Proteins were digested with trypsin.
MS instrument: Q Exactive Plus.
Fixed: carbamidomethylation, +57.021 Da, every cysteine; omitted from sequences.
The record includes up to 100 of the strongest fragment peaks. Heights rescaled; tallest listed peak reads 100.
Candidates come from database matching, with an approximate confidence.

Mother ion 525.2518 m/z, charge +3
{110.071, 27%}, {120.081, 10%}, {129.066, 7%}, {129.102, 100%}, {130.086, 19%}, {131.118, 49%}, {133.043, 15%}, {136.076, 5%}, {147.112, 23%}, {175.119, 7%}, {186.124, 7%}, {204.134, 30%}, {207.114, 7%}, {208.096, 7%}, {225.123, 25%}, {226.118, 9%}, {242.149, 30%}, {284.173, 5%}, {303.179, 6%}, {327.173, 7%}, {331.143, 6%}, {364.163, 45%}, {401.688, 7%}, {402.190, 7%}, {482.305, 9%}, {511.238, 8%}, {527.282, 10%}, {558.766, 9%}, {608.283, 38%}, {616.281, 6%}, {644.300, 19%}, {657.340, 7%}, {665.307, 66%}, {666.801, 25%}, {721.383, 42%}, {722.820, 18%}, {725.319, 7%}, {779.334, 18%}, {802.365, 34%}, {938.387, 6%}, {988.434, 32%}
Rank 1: IQTDKGEHGPFCGK (prob. 99%)
Modifications: only the fixed ones; Formula: C67H104N20O22S; Calculated monoisotopic mass: 1572.7355 Da; Error: -1.2 ppm; Explained intensity: 68%; Observed mass: 1572.734 Da; Stretches of unproven order: I1-Q2, G6-E7
Ion assignments:
imm. H: 110.071
imm. F: 120.081
y1-H2O: 129.102
y1-NH3: 130.086
imm. C(cam): 133.043
y1: 147.112
y2-H2O: 186.124
y2: 204.134
b2-NH3: 225.123
b2: 242.149
y3: 364.163
y7++: 401.688
y4: 511.238
y10++: 558.766
y5: 608.283
y11++: 616.281
y6: 665.307
y12++: 666.801
y7: 802.365
y9: 988.434